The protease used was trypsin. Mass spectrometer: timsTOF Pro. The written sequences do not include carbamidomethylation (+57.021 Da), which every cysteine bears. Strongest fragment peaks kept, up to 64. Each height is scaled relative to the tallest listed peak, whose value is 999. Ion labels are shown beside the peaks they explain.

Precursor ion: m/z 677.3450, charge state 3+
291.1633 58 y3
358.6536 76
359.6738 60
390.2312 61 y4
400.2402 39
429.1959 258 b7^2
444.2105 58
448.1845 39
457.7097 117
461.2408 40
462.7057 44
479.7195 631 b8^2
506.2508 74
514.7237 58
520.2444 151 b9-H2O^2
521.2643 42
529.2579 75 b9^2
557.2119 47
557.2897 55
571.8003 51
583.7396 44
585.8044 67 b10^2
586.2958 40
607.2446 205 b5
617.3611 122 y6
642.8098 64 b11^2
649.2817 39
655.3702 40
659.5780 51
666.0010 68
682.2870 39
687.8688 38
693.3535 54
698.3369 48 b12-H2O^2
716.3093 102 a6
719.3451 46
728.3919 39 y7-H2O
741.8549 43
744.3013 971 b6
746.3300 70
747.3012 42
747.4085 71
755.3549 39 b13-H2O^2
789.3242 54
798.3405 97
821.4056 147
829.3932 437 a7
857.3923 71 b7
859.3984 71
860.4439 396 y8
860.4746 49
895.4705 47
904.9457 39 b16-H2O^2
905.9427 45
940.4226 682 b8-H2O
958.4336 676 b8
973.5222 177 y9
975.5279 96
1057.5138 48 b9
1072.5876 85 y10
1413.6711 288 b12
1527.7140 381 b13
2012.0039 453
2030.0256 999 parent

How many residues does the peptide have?
Number of residues: 18.

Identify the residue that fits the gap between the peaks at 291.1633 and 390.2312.
With a residue mass of 99.0684, valine (V) matches the gap of 99.0679.

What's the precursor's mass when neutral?
2029.013 Da, from (m/z − 1.00728) × 3.

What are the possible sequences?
{"YDRGDHITVLNENIVSGK": "secure"}

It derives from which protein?
Alpha-2B adrenergic receptor (LOC109060872, A0A9R0A8I2, Cyprinus carpio), residues 158 to 175; it is shared, with other genes numbering 2.

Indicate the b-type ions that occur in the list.
b5, b6, b7, b8, b9, b10, b11, b12 and b13.

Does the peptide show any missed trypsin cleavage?
The missed-cleavage count is 1, with no cut after R3.

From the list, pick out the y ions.
y3, y4, y6, y8, y9 and y10.